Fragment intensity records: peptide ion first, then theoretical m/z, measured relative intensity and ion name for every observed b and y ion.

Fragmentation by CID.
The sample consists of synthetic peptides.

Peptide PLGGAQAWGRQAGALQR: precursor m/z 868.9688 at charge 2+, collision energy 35
(268.17 8%) "b3"
(303.18 8%) "y2"
(325.19 8%) "b4"
(396.22 15%) "b5"
(416.26 12%) "y3"
(487.30 8%) "y4"
(524.28 23%) "b6"
(544.32 35%) "y5"
(571.81 12%) "y10++"
(595.32 23%) "b7"
(597.31 8%) "b12++"
(607.33 15%) "y11++"
(615.36 46%) "y6"
(625.82 8%) "b13++"
(661.34 19%) "b14++"
(671.36 15%) "y12++"
(706.88 12%) "y13++"
(717.88 19%) "b15++"
(735.39 15%) "y14++"
(743.42 69%) "y7"
(763.90 62%) "y15++"
(781.40 35%) "b8"
(820.44 23%) "y16++"
(838.42 35%) "b9"
(956.54 12%) "y9"
(994.52 50%) "b10"
(1122.58 27%) "b11"
(1142.62 8%) "y10"
(1193.62 38%) "b12"
(1213.65 8%) "y11"
(1250.64 15%) "b13"
(1321.68 35%) "b14"
(1434.76 42%) "b15"
(1562.82 100%) "b16"

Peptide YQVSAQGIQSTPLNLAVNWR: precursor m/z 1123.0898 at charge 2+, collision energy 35
(361.20 5%) "y2"
(391.20 3%) "b3"
(475.24 22%) "y3"
(549.27 2%) "b5"
(574.31 13%) "y4"
(645.35 22%) "y5"
(677.33 7%) "b6"
(734.35 2%) "b7"
(756.42 2%) "y13++"
(758.43 12%) "y6"
(784.93 3%) "y14++"
(847.43 16%) "b8"
(848.96 8%) "y15++"
(872.47 16%) "y7"
(884.48 3%) "y16++"
(927.99 8%) "y17++"
(975.49 11%) "b9"
(977.53 10%) "y18++"
(985.56 4%) "y8"
(1041.56 4%) "y19++"
(1062.52 9%) "b10"
(1082.61 100%) "y9"
(1163.57 20%) "b11"
(1183.66 23%) "y10"
(1270.69 30%) "y11"
(1373.71 2%) "b13"
(1398.75 39%) "y12"
(1487.75 3%) "b14"
(1511.83 5%) "y13"
(1568.85 20%) "y14"
(1600.83 8%) "b15"
(1671.87 5%) "b16"
(1696.91 7%) "y15"
(1767.95 2%) "y16"
(1770.94 8%) "b17"
(1854.98 4%) "y17"
(1884.98 2%) "b18"

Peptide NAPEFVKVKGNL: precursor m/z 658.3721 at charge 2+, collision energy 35
(431.26 4%) "y4"
(452.78 2%) "y8++"
(530.33 4%) "y5"
(559.25 1%) "b5"
(565.83 100%) "y10++"
(592.82 3%) "b11++"
(601.35 11%) "y11++"
(757.49 4%) "y7"
(885.48 3%) "b8"
(904.56 5%) "y8"
(1013.58 2%) "b9"
(1033.60 1%) "y9"
(1130.66 8%) "y10"

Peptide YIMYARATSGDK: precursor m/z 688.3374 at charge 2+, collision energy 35
(262.14 4%) "y2"
(277.15 19%) "b2"
(319.16 7%) "y3"
(399.70 2%) "b6++"
(403.21 2%) "y8++"
(406.19 16%) "y4"
(408.20 9%) "b3"
(484.74 21%) "y9++"
(507.24 8%) "y5"
(529.26 6%) "b9++"
(550.26 100%) "y10++"
(557.77 5%) "b10++"
(571.26 12%) "b4"
(578.28 16%) "y6"
(606.81 40%) "y11++"
(615.28 13%) "b11++"
(642.30 8%) "b5"
(734.38 15%) "y7"
(798.40 31%) "b6"
(805.42 33%) "y8"
(869.43 12%) "b7"
(968.48 51%) "y9"
(970.48 21%) "b8"
(1057.51 12%) "b9"
(1099.52 91%) "y10"
(1114.54 11%) "b10"
(1212.60 6%) "y11"
(1229.56 50%) "b11"

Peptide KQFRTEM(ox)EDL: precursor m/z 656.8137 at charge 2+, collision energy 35
(247.13 2%) "y2"
(257.16 1%) "b2"
(376.17 1%) "y3"
(395.71 2%) "b6++"
(404.23 2%) "b3"
(455.20 2%) "y7++"
(469.23 7%) "b7++"
(523.21 6%) "y4"
(528.74 2%) "y8++"
(533.75 29%) "b8++"
(560.33 11%) "b4"
(591.27 100%) "b9++"
(592.77 10%) "y9++"
(753.30 2%) "y6"
(790.42 15%) "b6"
(909.40 5%) "y7"
(937.46 7%) "b7"
(1056.47 22%) "y8"
(1066.50 3%) "b8"
(1184.53 25%) "y9"

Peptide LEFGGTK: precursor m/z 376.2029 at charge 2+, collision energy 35
(243.13 46%) "b2"
(362.20 6%) "y4"
(390.20 1%) "b3"
(509.27 100%) "y5"
(638.31 11%) "y6"

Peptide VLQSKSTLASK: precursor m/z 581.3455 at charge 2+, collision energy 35
(213.16 18%) "b2"
(234.14 25%) "y2"
(305.18 21%) "y3"
(341.22 18%) "b3"
(418.27 7%) "y4"
(428.25 14%) "b4"
(475.27 64%) "y9++"
(508.29 25%) "b10++"
(519.31 11%) "y5"
(531.81 93%) "y10++"
(556.35 11%) "b5"
(606.35 68%) "y6"
(643.38 7%) "b6"
(734.44 43%) "y7"
(744.43 18%) "b7"
(821.47 100%) "y8"
(857.51 14%) "b8"
(928.55 21%) "b9"
(949.53 46%) "y9"
(1015.58 29%) "b10"

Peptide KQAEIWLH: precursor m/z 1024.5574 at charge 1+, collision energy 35
(455.24 4%) "y3"
(457.24 1%) "b4"
(568.32 4%) "y4"
(570.32 11%) "b5"
(697.37 2%) "y5"
(756.40 21%) "b6"
(768.40 6%) "y6"
(869.49 100%) "b7"
(896.46 4%) "y7"

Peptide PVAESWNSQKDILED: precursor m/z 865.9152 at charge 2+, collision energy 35
(263.09 2%) "y2"
(268.17 3%) "b3"
(376.17 11%) "y3"
(397.21 13%) "b4"
(474.24 3%) "y8++"
(484.24 3%) "b5"
(489.26 3%) "y4"
(604.28 6%) "y5"
(621.79 44%) "b11++"
(624.30 2%) "y10++"
(667.81 3%) "y11++"
(670.32 14%) "b6"
(678.33 38%) "b12++"
(732.38 19%) "y6"
(734.88 38%) "b13++"
(767.85 8%) "y13++"
(784.36 13%) "b7"
(799.40 100%) "b14++"
(817.39 10%) "y14++"
(871.39 3%) "b8"
(947.47 10%) "y8"
(999.45 19%) "b9"
(1061.51 11%) "y9"
(1127.55 14%) "b10"
(1242.57 13%) "b11"
(1247.59 6%) "y10"
(1334.62 11%) "y11"
(1355.66 59%) "b12"
(1463.66 5%) "y12"
(1468.74 22%) "b13"
(1534.70 5%) "y13"

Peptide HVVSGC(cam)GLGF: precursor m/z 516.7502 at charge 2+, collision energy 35
(166.09 17%) "y1"
(223.11 55%) "y2"
(237.13 2%) "b2"
(336.20 16%) "b3"
(349.16 2%) "b7++"
(393.21 8%) "y4"
(405.70 16%) "b8++"
(423.24 3%) "b4"
(434.21 37%) "b9++"
(480.26 4%) "b5"
(553.24 2%) "y5"
(610.27 3%) "y6"
(640.29 12%) "b6"
(697.31 25%) "b7"
(810.39 100%) "b8"
(867.41 35%) "b9"

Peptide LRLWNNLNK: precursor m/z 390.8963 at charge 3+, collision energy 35
(147.11 6%) "y1"
(187.62 3%) "y3++"
(244.65 9%) "y4++"
(261.16 36%) "y2"
(270.19 15%) "b2"
(285.18 39%) "b4++"
(301.67 12%) "y5++"
(342.20 45%) "b5++"
(374.24 100%) "y3"
(383.28 9%) "b3"
(399.22 18%) "b6++"
(451.25 12%) "y7++"
(455.77 36%) "b7++"
(488.28 58%) "y4"
(512.79 15%) "b8++"
(529.30 12%) "y8++"
(569.36 24%) "b4"
(602.33 18%) "y5"
(683.40 12%) "b5"
(797.44 6%) "b6"

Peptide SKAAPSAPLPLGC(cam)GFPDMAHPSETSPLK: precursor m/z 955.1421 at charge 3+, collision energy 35
(357.25 2%) "y3"
(358.21 7%) "b4"
(444.28 1%) "y4"
(498.26 2%) "y9++"
(542.29 3%) "b6"
(545.33 5%) "y5"
(599.30 5%) "y11++"
(613.33 6%) "b7"
(654.34 1%) "b14++"
(674.37 1%) "y6"
(705.34 16%) "y13++"
(710.38 1%) "b8"
(727.88 5%) "b15++"
(761.40 2%) "y7"
(778.87 1%) "y14++"
(807.39 3%) "y15++"
(823.47 8%) "b9"
(833.92 2%) "b17++"
(858.46 33%) "y8"
(887.40 4%) "y16++"
(899.44 2%) "b18++"
(915.91 9%) "y17++"
(920.52 2%) "b10"
(934.96 4%) "b19++"
(972.45 1%) "y18++"
(995.52 9%) "y9"
(1003.48 22%) "b20++"
(1020.98 30%) "y19++"
(1033.60 4%) "b11"
(1052.01 2%) "b21++"
(1066.55 7%) "y10"
(1077.52 3%) "y20++"
(1090.63 2%) "b12"
(1095.53 2%) "b22++"
(1126.05 52%) "y21++"
(1160.05 5%) "b23++"
(1161.57 7%) "y22++"
(1197.59 7%) "y11"
(1205.08 5%) "y23++"
(1210.57 4%) "b24++"
(1250.66 2%) "b13"
(1254.09 100%) "b25++"
(1289.13 12%) "y25++"
(1307.68 2%) "b14"
(1312.62 2%) "y12"
(1324.65 16%) "y26++"
(1359.16 7%) "b27++"
(1409.67 24%) "y13"
(1454.75 8%) "b15"
(1613.76 2%) "y15"
(1666.83 3%) "b17"
(1868.90 2%) "b19"

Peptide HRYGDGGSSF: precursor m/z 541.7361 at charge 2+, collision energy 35
(166.09 7%) "y1"
(253.12 23%) "y2"
(294.17 28%) "b2"
(315.14 5%) "b5++"
(340.15 3%) "y3"
(343.65 3%) "b6++"
(372.16 12%) "b7++"
(415.68 40%) "b8++"
(454.19 19%) "y5"
(457.23 6%) "b3"
(459.20 100%) "b9++"
(473.21 2%) "y9++"
(514.25 14%) "b4"
(569.22 5%) "y6"
(626.24 5%) "y7"
(629.28 79%) "b5"
(686.30 6%) "b6"
(743.32 14%) "b7"
(789.30 26%) "y8"
(830.35 10%) "b8"
(917.39 5%) "b9"
(945.41 12%) "y9"